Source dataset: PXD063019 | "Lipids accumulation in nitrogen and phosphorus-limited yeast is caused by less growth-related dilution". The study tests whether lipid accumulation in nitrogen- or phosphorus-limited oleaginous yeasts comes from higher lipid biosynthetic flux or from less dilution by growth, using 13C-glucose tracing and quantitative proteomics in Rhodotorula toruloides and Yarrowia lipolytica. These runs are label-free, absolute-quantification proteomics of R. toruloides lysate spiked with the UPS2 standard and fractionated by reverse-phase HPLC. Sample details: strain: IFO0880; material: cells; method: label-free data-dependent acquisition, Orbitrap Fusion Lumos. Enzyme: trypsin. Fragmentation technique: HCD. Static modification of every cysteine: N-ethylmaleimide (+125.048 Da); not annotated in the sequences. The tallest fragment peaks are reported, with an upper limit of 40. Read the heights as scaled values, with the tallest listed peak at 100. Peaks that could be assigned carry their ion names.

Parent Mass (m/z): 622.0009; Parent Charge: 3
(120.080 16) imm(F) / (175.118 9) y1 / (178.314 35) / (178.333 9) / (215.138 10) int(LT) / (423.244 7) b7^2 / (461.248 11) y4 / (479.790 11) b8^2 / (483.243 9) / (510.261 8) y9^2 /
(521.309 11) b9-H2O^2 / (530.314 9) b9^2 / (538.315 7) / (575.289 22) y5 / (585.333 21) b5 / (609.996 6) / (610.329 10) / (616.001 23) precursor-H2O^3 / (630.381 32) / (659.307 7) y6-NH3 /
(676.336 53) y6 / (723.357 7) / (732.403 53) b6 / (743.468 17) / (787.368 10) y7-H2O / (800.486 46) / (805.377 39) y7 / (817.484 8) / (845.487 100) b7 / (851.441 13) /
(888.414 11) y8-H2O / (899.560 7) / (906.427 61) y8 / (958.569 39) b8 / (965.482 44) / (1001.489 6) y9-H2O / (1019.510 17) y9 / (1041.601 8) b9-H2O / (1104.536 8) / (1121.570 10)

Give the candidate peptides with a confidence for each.
SRLLDFLLTETNSQAR (prob. 0.99)

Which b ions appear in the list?
b5, b6, b7, b8 and b9.

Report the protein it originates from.
RHTO0S04e09758g1_1 (RHTO0S_04e09758g, A0A061AQ89, Rhodotorula toruloides), residues 91 to 106 (other genes whose proteins hold it: 2).

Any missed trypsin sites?
After R2; 1 in total.